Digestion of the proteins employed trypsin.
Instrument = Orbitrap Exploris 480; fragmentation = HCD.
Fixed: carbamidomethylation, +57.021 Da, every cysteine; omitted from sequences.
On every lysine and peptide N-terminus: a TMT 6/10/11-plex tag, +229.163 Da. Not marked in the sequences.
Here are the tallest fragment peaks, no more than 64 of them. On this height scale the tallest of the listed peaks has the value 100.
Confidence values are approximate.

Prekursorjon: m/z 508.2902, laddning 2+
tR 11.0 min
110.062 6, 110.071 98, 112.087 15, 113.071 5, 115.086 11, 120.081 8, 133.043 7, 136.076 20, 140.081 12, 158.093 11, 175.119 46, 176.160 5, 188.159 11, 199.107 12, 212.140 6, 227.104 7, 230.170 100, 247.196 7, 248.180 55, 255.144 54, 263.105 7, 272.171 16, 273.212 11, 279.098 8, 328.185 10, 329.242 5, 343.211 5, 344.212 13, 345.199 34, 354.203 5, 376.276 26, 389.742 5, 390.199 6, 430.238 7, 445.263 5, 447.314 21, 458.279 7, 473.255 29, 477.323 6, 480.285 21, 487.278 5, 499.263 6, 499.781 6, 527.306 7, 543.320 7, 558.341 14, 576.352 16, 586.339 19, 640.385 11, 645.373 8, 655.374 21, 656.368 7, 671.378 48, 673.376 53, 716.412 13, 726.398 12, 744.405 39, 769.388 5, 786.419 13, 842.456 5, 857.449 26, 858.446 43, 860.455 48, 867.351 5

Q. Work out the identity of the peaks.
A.
  112.09 R-NH3 immonium
  158.09 y1-NH3
  175.12 y1
  230.17 whole tag
  255.14 y2-NH3
  272.17 y2
  343.21 y3
  345.20 b1
  430.24 y4
  445.26 a2
  473.26 b2
  499.78 precursor-NH3++
  543.32 y5
  558.34 a3
  586.34 b3
  645.37 a4
  655.37 b4-H2O
  671.38 y6
  673.38 b4
  716.41 a5
  726.40 b5-H2O
  744.41 b5

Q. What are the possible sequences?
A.
* DQLSAPR 0.99

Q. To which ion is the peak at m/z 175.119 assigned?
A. What appears at m/z 175.119 is y1, namely the last residue (R), charge 1+.

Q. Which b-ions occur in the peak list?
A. b1, b2, b3, b4 and b5.

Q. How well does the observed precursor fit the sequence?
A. Computed m/z 508.2903, giving -0.2 ppm error.

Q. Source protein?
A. N-acetylmuramoyl-L-alanine amidase (PGLYRP2, Q96PD5), residues 250 to 256.